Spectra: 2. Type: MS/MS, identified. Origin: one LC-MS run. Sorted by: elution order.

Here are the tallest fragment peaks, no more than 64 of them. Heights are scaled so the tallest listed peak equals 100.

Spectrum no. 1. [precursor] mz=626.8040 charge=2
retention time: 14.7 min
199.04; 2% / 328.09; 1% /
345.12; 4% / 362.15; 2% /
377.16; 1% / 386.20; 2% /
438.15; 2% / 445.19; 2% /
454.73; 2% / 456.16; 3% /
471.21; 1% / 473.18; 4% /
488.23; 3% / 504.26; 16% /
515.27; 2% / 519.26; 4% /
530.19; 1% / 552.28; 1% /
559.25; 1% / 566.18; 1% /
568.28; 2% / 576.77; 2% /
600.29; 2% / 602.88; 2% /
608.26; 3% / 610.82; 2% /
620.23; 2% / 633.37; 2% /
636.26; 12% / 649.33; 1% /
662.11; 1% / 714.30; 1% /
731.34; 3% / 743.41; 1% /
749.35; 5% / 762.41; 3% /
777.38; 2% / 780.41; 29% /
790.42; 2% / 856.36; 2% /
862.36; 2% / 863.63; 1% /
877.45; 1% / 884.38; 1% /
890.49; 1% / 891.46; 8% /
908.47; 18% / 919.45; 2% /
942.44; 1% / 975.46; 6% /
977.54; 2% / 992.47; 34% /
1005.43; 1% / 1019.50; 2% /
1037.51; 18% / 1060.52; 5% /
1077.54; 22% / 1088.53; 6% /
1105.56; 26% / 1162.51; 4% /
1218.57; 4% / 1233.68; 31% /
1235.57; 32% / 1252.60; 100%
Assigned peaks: 504.26 y4 | 780.41 y6 +YI | 908.47 y7 +Q | 1037.51 y8 +E | 519.26 y8^2 | 636.26 b5 | 749.35 b6 +I | 877.45 b7 +K | 992.47 b8 +D | 1105.56 b9 +L | 762.41 y6-H2O | 891.46 y7-NH3 | 1019.50 y8-H2O | 731.34 b6-H2O | 975.46 b8-NH3 | 488.23 b8-NH3^2 | 1088.53 b9-NH3 | 1252.60 precursor
Top candidate: TNEQYIKDLE
Confidence: very strong, 99%
Could also be: none close
Precursor error: -3.9 ppm
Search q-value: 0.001
Organism: Caenorhabditis elegans

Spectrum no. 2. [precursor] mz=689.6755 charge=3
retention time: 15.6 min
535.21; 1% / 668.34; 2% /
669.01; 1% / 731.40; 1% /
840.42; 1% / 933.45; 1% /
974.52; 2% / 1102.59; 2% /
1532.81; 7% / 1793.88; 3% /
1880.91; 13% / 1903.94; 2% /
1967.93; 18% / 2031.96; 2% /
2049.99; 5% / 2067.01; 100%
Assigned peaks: 731.40 y6 | 974.52 y8 +GW | 1102.59 y9 +K | 1532.81 y12 +PWF | 840.42 y13^2 +M[+15.9949] | 1793.88 y14 +N | 1880.91 y15 +S | 1967.93 y16 +S | 535.21 b5 | 1903.94 y16-CH4SO | 668.34 precursor-CH4SO^3 | 2067.01 precursor
Top candidate: VSSNM[+15.9949]PWFKGWAVERKE
Confidence: very strong, 99%
Could also be: none close
Precursor error: +0.1 ppm
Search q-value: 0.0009
Organism: Caenorhabditis elegans

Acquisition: The sample was obtained from Caenorhabditis elegans. The protease here was Glu-C.